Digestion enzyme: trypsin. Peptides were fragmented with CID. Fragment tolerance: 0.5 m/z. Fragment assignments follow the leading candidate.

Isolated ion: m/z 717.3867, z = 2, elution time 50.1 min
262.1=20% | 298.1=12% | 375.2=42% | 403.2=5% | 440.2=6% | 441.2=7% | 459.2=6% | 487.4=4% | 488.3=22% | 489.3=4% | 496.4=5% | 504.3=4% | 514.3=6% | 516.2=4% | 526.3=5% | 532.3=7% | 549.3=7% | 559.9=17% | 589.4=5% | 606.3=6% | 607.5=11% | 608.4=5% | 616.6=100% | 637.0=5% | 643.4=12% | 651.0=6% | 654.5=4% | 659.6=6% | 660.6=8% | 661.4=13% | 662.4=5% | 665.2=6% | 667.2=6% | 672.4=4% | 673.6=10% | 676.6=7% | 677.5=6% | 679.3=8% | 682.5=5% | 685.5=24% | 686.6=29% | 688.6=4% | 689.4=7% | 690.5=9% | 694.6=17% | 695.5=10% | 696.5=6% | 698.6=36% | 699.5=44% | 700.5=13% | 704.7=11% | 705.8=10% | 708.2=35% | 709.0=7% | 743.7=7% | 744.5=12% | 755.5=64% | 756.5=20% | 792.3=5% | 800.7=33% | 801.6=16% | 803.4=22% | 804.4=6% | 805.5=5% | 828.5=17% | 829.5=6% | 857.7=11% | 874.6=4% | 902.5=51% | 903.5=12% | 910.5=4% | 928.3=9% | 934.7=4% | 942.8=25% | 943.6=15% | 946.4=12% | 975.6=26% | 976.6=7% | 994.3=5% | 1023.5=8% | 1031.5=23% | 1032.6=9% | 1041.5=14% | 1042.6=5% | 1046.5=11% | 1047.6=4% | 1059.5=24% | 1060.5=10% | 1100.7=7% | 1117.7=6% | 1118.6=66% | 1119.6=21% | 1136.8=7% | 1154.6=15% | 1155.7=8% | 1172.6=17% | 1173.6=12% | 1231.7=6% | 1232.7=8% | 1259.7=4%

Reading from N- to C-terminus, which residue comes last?
That is arginine (R).

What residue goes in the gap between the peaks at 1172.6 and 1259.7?
They sit 87.1 apart, and that matches serine (S) (residue mass 87.0).

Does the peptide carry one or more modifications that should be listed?
Yes. Modification(s): oxidation on M6.

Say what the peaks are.
mz,ion
262.1,y2
375.2,y3
488.3,y4
698.6,y6
755.5,y7
902.5,y8
1031.5,y9
1118.6,y10
559.9,y10 2+
616.6,y11 2+
403.2,b4
532.3,b5
679.3,b6
946.4,b9
1059.5,b10
1172.6,b11
1259.7,b12
1100.7,y10-H2O
514.3,b5-H2O
1041.5,b10-H2O
1154.6,b11-H2O
504.3,a5
708.2,precursor-H2O 2+
489.3,y4 isotope
756.5,y7 isotope
903.5,y8 isotope
1032.6,y9 isotope
1042.6,b10-H2O isotope
1060.5,b10 isotope
1119.6,y10 isotope
1155.7,b11-H2O isotope
1173.6,b11 isotope

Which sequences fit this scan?
TTISEM(+15.99)GPLLLSR
Conf.: 99%